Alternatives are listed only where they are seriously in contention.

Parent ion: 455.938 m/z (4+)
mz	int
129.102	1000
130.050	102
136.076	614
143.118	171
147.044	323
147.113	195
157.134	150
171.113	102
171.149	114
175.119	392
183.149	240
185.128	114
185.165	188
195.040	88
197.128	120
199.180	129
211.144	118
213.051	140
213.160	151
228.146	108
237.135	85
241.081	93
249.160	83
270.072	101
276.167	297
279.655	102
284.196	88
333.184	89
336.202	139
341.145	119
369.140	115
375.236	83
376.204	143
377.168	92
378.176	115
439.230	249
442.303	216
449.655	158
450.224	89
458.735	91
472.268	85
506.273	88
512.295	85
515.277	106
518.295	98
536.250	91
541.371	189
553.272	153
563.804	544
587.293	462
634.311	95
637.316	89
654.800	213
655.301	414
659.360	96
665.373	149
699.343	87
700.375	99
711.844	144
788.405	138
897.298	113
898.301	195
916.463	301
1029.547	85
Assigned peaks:
  136.076 Y immonium
  171.149 a2+
  175.119 y1+
  276.167 y2+
  336.202 b3+
  439.230 y3+
  536.250 y4-NH3+
  553.272 y4+
  897.298 b7+
Likeliest peptide: VVHSYEELEENYTR and an iron(III) ion in place of three protons (+52.911 Da), position not fixed by the fragments [0.40]

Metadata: The study covers Homo sapiens and Mus musculus. For digestion, trypsin was used. MS/MS acquired on Q Exactive.